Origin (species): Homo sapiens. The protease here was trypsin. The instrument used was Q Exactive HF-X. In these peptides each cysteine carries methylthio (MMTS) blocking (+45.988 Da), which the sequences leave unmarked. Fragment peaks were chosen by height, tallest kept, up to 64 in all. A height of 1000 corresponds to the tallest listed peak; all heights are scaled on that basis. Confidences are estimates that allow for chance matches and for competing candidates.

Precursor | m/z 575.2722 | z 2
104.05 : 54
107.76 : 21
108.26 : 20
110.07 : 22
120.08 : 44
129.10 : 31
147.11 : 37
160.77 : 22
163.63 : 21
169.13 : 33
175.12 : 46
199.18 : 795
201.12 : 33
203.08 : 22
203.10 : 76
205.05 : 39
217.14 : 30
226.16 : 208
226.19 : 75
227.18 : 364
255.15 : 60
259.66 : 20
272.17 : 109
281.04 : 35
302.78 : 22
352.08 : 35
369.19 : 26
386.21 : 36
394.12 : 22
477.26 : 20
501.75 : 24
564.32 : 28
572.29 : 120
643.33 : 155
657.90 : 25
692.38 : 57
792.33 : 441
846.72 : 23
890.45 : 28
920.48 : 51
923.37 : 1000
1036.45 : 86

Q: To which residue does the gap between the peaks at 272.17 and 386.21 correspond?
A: The interval measures 114.04 and matches asparagine (N), residue mass 114.04.

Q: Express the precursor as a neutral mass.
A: (m/z − 1.00728) × 2 = 1148.530 Da.

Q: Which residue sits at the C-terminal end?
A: Arginine (R)

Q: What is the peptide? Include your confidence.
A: IIMCAWNPR [very high]

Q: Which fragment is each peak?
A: imm M at 104.05, y1+ at 175.12, a2+ at 199.18, b2+ at 227.18, y2-NH3+ at 255.15, y2+ at 272.17, MC internal at 281.04, MCA internal at 352.08, y3-NH3+ at 369.19, y3+ at 386.21, y4+ at 572.29, y5+ at 643.33, y6+ at 792.33, y7+ at 923.37, y8+ at 1036.45